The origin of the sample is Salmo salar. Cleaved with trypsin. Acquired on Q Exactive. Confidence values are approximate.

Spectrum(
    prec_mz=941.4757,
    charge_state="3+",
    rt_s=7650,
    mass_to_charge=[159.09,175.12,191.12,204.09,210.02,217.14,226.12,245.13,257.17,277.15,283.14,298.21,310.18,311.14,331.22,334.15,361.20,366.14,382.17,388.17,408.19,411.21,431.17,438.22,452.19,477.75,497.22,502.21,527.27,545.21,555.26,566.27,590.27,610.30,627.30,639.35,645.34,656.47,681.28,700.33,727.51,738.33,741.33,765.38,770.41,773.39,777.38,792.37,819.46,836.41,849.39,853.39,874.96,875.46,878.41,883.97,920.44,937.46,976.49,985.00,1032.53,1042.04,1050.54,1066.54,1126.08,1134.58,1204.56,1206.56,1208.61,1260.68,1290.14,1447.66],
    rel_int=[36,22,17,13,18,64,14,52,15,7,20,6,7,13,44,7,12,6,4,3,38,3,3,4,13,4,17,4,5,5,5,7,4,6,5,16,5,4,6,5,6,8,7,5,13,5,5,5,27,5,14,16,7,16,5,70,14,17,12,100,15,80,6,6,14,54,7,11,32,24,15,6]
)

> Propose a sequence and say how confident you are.
MLYFWISDEVFNPLITAAHQDRR
Confidence: confident, 99%

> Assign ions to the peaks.
159.09 is W immonium; 175.12 is y1; 217.14 is a2; 245.13 is b2; 277.15 is internal-LY; 283.14 is internal-YF-CO; 311.14 is internal-YF; 331.22 is y2; 334.15 is internal-FW; 408.19 is b3; 431.17 is internal-SDEV; 452.19 is internal-AHQD; 477.75 is y8++; 497.22 is internal-YFW; 527.27 is a4; 555.26 is b4; 610.30 is internal-LYFW; 639.35 is y11++; 741.33 is b5; 765.38 is y6-NH3; 819.46 is y14++; 836.41 is b6-H2O; 874.96 is y15-H2O++; 875.46 is y15-NH3++; 883.97 is y15++; 937.46 is y8-NH3; 976.49 is y17-NH3++; 985.00 is y17++; 1032.53 is y18-H2O++; 1050.54 is y9-NH3; 1126.08 is y19-NH3++; 1134.58 is y19++; 1260.68 is y11-NH3

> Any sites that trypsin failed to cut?
1 altogether: after R22.